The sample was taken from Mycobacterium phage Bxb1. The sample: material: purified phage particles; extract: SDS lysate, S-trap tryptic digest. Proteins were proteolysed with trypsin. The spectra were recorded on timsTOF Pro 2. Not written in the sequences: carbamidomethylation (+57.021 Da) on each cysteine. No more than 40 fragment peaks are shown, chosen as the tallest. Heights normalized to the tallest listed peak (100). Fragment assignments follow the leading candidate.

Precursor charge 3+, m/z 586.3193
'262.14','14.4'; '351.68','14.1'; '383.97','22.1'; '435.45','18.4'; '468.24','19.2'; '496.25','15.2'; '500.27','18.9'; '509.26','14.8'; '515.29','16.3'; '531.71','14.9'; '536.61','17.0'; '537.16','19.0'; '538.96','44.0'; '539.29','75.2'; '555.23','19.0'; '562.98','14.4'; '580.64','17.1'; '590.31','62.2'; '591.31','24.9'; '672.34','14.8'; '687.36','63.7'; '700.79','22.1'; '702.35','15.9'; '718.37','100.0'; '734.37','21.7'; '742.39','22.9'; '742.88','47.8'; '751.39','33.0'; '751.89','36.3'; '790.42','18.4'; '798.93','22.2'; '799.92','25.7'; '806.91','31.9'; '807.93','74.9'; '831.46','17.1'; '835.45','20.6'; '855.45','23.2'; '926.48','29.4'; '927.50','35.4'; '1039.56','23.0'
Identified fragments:
y2 +DK 262.14
y5 +AEK 590.31
y6 +Q 718.37
y7 +L 831.46
y9²⁺ +DA 509.26
y12²⁺ +DKI 687.36
y13²⁺ +Q 751.39
y14²⁺ +I 807.93
y14³⁺ 538.96
b8 855.45
b9 +A 926.48
b10 +L 1039.56
y9-H2O²⁺ 500.27
y13-H2O²⁺ 742.39
y13-NH3²⁺ 742.88
y14-H2O²⁺ 798.93
prec-NH3³⁺ 580.64
y14³⁺ 13C 539.29
y13²⁺ 13C 751.89
Matches:
* AAIQDKIDALQAEKDK (prob. 0.99)
Calculated monoisotopic mass: 1755.9367 Da; Precursor mass error: -0.3 ppm; Backbone bonds with an ion: 9 of 15; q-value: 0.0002; Protein match: Tapemeasure protein (22, Q9B099); Neutral mass: 1755.936 Da